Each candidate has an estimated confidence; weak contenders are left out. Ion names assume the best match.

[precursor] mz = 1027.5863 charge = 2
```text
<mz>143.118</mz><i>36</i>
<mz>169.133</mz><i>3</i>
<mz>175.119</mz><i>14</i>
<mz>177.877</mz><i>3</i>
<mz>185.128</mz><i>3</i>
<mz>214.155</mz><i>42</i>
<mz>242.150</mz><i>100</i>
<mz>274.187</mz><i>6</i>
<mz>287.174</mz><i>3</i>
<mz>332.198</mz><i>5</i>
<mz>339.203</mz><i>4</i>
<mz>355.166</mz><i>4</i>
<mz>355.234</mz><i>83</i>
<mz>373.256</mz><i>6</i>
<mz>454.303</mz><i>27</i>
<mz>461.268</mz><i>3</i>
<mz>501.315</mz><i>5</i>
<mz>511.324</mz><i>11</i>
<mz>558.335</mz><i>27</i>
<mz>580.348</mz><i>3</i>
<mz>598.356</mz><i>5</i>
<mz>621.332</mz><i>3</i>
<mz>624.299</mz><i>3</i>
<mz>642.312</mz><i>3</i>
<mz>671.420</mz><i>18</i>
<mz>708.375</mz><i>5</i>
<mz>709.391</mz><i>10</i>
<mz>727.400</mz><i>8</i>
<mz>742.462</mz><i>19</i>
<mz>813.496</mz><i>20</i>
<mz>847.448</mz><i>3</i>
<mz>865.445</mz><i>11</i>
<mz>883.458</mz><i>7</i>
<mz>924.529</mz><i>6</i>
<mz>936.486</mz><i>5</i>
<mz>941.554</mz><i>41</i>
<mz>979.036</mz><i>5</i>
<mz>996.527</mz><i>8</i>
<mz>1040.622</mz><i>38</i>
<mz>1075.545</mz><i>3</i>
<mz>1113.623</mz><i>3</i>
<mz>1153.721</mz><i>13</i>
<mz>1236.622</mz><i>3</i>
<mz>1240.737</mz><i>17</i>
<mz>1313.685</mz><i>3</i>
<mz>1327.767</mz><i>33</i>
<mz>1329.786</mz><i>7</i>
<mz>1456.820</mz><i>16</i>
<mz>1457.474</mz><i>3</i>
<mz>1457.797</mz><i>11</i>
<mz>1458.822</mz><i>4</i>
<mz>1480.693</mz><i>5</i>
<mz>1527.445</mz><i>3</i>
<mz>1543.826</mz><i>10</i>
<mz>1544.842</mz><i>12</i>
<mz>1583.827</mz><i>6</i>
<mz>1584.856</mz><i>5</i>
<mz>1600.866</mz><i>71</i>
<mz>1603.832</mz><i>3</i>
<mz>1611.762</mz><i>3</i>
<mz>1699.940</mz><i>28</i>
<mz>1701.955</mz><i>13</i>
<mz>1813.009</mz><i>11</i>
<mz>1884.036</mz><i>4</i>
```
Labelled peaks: y1 at 175.12; y2 at 274.19; y3 at 373.26; y4 at 501.32; y5 at 558.34; y6 at 671.42; y7 at 742.46; y8 at 813.50; y9 at 941.55; y10 at 1040.62; y12 at 1240.74; y13 at 1327.77; y14 at 1456.82; y16 at 1600.87; y17 at 1699.94; y18 at 1813.01; b2 at 242.15; b3 at 355.23; b4 at 454.30; b5 at 511.32; b6 at 598.36; b7 at 727.40; b11 at 1113.62; y9-NH3 at 924.53; y16-NH3 at 1583.83; b6-H2O at 580.35; b7-H2O at 709.39; b9-H2O at 883.46; b10-H2O at 996.53; a1 at 143.12; a2 at 214.16; int(AL) at 185.13
Proposed peptide: [+57.0215]-IALVGSESSLVQAALGQVVR - 70%

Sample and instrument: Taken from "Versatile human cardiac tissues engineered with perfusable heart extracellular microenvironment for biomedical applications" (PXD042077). The sample under study is from Sus scrofa domesticus. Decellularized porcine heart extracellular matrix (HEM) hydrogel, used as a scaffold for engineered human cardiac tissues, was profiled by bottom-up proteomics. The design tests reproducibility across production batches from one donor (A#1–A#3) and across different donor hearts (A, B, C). Conditions of this sample: material: decellularized heart extracellular matrix hydrogel. The peptides result from digestion with trypsin. Data were collected with HCD fragmentation on Q Exactive HF.